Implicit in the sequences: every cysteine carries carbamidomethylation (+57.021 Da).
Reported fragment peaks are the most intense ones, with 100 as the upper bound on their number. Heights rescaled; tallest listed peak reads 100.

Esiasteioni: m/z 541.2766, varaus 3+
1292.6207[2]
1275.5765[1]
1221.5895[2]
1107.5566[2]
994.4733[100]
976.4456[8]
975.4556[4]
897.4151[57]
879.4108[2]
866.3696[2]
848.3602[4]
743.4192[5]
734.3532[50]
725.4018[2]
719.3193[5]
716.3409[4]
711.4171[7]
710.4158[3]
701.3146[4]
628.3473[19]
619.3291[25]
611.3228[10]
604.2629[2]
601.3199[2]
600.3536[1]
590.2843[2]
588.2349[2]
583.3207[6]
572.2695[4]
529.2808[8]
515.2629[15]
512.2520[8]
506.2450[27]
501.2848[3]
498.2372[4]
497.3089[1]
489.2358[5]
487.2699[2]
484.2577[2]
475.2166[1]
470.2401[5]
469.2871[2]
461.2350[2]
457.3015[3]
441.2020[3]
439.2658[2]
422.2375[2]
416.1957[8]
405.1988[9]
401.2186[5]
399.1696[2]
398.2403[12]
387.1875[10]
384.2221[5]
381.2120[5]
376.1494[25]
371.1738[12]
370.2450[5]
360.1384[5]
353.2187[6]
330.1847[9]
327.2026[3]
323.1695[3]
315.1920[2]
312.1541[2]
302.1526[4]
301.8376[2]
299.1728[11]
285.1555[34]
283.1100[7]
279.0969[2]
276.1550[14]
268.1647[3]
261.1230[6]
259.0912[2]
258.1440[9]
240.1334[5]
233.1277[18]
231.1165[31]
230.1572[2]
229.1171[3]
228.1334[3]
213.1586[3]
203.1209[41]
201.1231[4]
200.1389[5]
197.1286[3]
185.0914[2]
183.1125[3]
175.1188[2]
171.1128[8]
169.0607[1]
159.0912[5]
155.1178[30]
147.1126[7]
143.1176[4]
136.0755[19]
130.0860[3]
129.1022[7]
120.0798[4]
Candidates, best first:
- VMVANLPYDLTEEK (confidence 99%)
Modifications: none | Calculated monoisotopic mass: 1620.8069 Da | Precursor error: +0.7 ppm | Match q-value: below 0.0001 | Protein: RRM domain-containing protein (SMACR_04785, A0A8S9A4D6) | Location: 233-246 | Taxon: Sordaria macrospora | Precursor neutral mass: 1620.808 Da
Interpreted peaks: y1-H2O 129.1022 | y1-NH3 130.0860 | Y immonium 136.0755 | VA-CO internal 143.1176 | y1 147.1126 | VA internal 171.1128 | NL-CO internal 200.1389 | DL-CO internal 201.1231 | a2 203.1209 | NL internal 228.1334 | DL internal 229.1171 | b2 231.1165 | PY-CO internal 233.1277 | y2-H2O 258.1440 | EE internal 259.0912 | PY internal 261.1230 | y2 276.1550 | YD internal 279.0969 | VAN internal 285.1555 | ANL internal 299.1728 | MVA internal 302.1526 | b3 330.1847 | TEE internal 360.1384 | PYD internal 376.1494 | y3-H2O 387.1875 | VANL internal 398.2403 | b4 401.2186 | y3 405.1988 | MVAN internal 416.1957 | a5 487.2699 | LPYD internal 489.2358 | b5-NH3 498.2372 | y4 506.2450 | b5 515.2629 | PYDLT internal 590.2843 | a6 600.3536 | y5-H2O 601.3199 | b6-NH3 611.3228 | y5 619.3291 | b6 628.3473 | y6-H2O 716.3409 | PYDLTE internal 719.3193 | b7 725.4018 | y6 734.3532 | y7-H2O 879.4108 | y7 897.4151 | y8 994.4733 | y9 1107.5566 | y10 1221.5895 | y11 1292.6207

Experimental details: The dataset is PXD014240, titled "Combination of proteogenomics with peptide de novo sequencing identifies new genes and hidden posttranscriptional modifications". Species sampled: Sordaria macrospora. Proteolytic enzyme: trypsin.